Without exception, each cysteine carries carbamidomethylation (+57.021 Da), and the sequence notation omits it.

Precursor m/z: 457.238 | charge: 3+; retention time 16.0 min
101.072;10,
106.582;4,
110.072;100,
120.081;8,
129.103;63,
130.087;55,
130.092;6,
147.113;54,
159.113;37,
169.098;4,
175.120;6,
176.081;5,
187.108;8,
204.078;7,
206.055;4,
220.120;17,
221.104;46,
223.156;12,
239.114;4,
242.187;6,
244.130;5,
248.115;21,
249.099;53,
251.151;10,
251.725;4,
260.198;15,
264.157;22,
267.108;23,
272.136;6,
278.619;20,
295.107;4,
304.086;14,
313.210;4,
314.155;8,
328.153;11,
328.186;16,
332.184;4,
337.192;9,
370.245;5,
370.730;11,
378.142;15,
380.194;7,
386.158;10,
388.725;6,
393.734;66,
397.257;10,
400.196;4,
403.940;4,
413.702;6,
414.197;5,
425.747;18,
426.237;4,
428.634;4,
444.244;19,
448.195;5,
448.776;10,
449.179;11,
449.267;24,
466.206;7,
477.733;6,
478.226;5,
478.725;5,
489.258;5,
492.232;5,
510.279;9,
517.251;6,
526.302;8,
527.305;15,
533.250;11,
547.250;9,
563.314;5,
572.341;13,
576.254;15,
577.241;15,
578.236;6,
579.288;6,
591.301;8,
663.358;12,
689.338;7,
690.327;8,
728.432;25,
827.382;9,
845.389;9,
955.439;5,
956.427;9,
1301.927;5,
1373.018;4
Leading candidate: QHEAQLHEHIK [0.99]
Modifications: none | Chemical formula: C59H92N20O18 | Monoisotopic mass: 1368.6898 Da | Matched intensity: 53% | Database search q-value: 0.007 | Source protein: Histone deacetylase 4 (HDAC4, P56524) | Residues: 103-113 | Precursor neutral mass: 1368.692 Da
Identified fragments: a1 = 101.07, immonium H = 110.07, y1-18 = 129.10, y1-17 = 130.09, y1 = 147.11, int(LH-28) = 223.16, int(HE-28) = 239.11, y2-18 = 242.19, b2-18 = 248.12, b2-17 = 249.10, int(LH) = 251.15, y2 = 260.20, int(HE) = 267.11, y5(2+) = 332.18, b3-17 = 378.14, int(LHE) = 380.19, y6(2+) = 388.73, y3 = 397.26, b7-18(2+) = 413.70, b7-17(2+) = 414.20, y7-17(2+) = 444.24, b4-18 = 448.20, b4-17 = 449.18, b4 = 466.21, b8-18(2+) = 478.23, b8-18(2+)+i = 478.73, int(LHEH) = 517.25, y4 = 526.30, b9-17(2+) = 547.25, b5-18 = 576.25, b5-17 = 577.24, y5 = 663.36, b6-18 = 689.34, b6-17 = 690.33, b7-17 = 827.38, b8-18 = 955.44, b8-17 = 956.43

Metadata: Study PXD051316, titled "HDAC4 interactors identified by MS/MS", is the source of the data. Source organism: Homo sapiens. The sample: strain: SK-LMS-1; material: cell lysate; genotype: HDAC4-GFP expression; treatment: HDAC4-GFP pull-down (GFP-Trap beads); extract: immunoprecipitate, in-gel trypsin digest; method: nano LC-MS/MS, Top20 data-dependent acquisition. Proteins were proteolysed with trypsin. Fragmentation technique: HCD.